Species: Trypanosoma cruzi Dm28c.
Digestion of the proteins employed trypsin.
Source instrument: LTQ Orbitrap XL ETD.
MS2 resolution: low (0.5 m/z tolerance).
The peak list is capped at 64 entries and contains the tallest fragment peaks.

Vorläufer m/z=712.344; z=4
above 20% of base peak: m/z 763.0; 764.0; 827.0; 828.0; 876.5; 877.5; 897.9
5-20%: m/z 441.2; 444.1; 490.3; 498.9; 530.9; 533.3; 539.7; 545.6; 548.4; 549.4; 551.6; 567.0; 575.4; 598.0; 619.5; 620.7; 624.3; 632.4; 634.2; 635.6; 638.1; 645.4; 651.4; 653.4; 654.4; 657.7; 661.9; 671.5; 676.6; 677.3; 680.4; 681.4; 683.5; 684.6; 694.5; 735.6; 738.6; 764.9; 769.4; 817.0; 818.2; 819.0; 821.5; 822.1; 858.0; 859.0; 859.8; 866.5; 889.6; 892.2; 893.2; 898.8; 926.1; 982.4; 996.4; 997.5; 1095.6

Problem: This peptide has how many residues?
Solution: 25 residues in total.

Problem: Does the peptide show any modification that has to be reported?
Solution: Yes. Modification list: carbamidomethylation on C22.

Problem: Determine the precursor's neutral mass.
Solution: 2845.347 Da = 4 × (m/z − 1.00728).

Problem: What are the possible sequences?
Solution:
1. GVDIDRINLVVQFDMASDADSC[+57.0215]LHR | 99%

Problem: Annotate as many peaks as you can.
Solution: 498.9 [b9 2+], 530.9 [y9 2+], 548.4 [b10 2+], 598.0 [b11 2+], 661.9 [b12 2+], 735.6 [b13 2+], 763.0 [y13 2+], 827.0 [y14 2+], 866.5 [b8-NH3], 876.5 [y15 2+], 897.9 [y23 3+], 926.1 [y16 2+], 982.4 [y17 2+], 996.4 [b9], 997.5 [b9 M+1], 1095.6 [b10]

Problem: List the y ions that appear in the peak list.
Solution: y9, y13, y14, y15, y16, y17 and y23.